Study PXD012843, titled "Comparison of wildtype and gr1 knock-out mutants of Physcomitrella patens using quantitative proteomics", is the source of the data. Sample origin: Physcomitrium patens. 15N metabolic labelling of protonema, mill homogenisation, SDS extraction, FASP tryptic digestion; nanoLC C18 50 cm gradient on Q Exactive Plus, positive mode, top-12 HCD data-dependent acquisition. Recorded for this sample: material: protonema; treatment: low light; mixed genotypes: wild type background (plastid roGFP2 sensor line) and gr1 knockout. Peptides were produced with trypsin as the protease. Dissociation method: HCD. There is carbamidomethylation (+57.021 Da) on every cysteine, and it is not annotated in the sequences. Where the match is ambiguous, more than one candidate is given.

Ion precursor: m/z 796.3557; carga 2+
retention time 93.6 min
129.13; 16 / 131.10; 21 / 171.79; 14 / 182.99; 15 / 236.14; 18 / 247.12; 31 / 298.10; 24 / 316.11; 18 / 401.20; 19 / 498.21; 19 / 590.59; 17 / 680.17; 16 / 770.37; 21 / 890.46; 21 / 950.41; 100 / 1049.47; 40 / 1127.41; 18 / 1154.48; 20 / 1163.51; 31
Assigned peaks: 298.10 b3-18, 316.11 b3, 950.41 y8, 1049.47 y9, 1163.51 y10
Match: EADLNVGENSCIDR 90%
Molecular formula: C62H102N20O27S; Mass error: +1.5 ppm; Species: Physcomitrium patens; Precursor neutral mass: 1590.697 Da; Order not fixed by the main ion series: E1-D3, G7-R14